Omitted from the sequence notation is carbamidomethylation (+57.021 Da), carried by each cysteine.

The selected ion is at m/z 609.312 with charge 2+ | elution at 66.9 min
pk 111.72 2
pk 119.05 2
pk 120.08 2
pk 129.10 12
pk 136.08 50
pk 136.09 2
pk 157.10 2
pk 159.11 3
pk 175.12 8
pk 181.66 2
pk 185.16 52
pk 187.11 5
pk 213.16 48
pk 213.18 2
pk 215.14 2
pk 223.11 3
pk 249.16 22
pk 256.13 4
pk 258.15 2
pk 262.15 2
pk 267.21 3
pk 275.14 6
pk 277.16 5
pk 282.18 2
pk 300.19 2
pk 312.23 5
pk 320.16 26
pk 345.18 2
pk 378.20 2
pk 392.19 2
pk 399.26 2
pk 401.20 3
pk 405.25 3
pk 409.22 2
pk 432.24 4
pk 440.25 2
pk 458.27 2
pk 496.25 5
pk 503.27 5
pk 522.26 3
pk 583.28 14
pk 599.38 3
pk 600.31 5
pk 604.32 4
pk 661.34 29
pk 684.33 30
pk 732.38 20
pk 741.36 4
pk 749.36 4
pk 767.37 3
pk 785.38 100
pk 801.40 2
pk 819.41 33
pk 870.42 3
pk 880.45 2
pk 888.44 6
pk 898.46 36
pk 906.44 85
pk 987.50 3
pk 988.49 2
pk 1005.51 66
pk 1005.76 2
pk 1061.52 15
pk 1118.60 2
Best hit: GVYITTSSFSR (prob. 0.99)
Mods: none; Chemical formula: C54H84N14O18; Calculated monoisotopic mass: 1216.6088 Da; Explained intensity: 45%; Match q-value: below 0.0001; Protein match: Probable restriction system protein Mrr (mrr, I6Y9K2); Species: Mycobacterium tuberculosis; Observed mass: 1216.609 Da
Peak identities:
imm(F) 120.08
a2 129.10
imm(Y) 136.08
b2 157.10
y1 175.12
int IT 215.14
int YI-CO 249.16
y2 262.15
int YI 277.16
b3 320.16
int YIT 378.20
y3-NH3 392.19
y3 409.22
y4 496.25
y9-H2O^2+ 522.26
y5 583.28
p-H2O^2+ 600.31
y6 684.33
y7-H2O 767.37
y7 785.38
y8-H2O 880.45
y8 898.46
y9 1061.52
Looks chimeric with: VLVSSAGTAWAR, charge 2, m/z 609.34; its peaks: b2 213.16, b3 312.23, b4 399.26, y3 432.24, y4 503.27, y5 604.32, y6 661.34, y7 732.38, y8 819.41, y9 906.44, y10 1005.51, y11 1118.60

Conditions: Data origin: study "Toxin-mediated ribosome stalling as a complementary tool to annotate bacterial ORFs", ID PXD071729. Organism of origin: Mycobacterium tuberculosis H37Rv. The protease used was trypsin. The instrument in this experiment was Orbitrap Eclipse.